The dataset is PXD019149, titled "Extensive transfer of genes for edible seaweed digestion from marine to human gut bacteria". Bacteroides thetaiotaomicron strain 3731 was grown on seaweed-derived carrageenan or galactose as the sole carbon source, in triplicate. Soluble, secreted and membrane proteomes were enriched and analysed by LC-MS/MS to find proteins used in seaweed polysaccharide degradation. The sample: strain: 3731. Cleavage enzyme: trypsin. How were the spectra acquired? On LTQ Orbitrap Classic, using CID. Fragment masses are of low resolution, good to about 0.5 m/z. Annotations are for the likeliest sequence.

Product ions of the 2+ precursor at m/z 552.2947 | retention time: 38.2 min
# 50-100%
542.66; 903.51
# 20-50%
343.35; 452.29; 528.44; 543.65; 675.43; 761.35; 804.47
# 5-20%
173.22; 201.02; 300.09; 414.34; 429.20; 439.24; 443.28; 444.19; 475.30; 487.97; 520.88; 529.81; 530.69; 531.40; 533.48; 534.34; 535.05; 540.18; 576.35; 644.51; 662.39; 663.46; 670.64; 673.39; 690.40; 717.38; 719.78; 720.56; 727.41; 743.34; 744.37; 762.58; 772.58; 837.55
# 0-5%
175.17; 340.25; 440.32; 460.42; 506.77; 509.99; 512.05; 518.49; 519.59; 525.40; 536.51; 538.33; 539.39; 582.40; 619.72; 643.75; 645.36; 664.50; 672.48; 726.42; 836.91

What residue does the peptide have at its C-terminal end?
R, that is, arginine.

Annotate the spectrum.
173.22 a2; 175.17 y1; 201.02 b2; 343.35 y3; 414.34 y4; 429.20 b4; 452.29 y8^2; 528.44 y5; 576.35 b5; 662.39 a6; 672.48 b6-H2O; 673.39 b6-NH3; 675.43 y6; 690.40 b6; 743.34 b7-H2O; 744.37 b7-NH3; 761.35 b7; 804.47 y7; 903.51 y8

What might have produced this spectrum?
TVVEFNAPAR
Estimated confidence: confident

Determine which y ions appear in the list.
y1, y3, y4, y5, y6, y7 and y8.

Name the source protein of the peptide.
DUF4747 family protein (PO127_11325, A0AAP3SE77), residues 200 to 209.

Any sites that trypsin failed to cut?
Missed sites: 0.

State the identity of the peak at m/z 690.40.
For m/z 690.40, the assignment is b6: the first 6 residues (TVVEFN), charge 1+.